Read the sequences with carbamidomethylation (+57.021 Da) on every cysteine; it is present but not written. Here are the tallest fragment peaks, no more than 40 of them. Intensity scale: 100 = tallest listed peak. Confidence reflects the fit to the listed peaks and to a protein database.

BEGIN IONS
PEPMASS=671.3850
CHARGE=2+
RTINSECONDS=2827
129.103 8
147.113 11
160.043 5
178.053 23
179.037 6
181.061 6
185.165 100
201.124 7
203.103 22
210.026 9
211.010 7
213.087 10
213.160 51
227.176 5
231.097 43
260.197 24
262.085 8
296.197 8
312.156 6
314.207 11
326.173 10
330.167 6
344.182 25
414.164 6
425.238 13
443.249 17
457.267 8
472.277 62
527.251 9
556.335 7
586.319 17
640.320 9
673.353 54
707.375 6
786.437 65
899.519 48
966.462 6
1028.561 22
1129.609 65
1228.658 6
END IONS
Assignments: 185.165 a2, 1129.609 y10, 786.437 y7, 472.277 y4, 673.353 y6, 213.160 b2, 899.519 y8, 231.097 internal TE, 344.182 internal TEI, 260.197 y2, 1028.561 y9, 203.103 internal TE-CO, 443.249 b4, 586.319 y5, 425.238 b4-H2O, 147.113 y1, 314.207 b3, 213.087 internal PD, 326.173 internal PDL, 129.103 y1-H2O, 296.197 b3-H2O, 457.267 internal TEIL, 556.335 b5, 201.124 internal VT, 330.167 internal VTE, 414.164 internal SNPD, 312.156 internal VTE-H2O, 227.176 internal IL
What it could be:
* IVTEILSNPDLK: 99%
Precursor mass error: +0.2 ppm | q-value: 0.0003 | Stretches of unproven order: I1-V2, P9-D10

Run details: The digesting enzyme was trypsin. The instrument was Q Exactive, and the fragmentation method was HCD.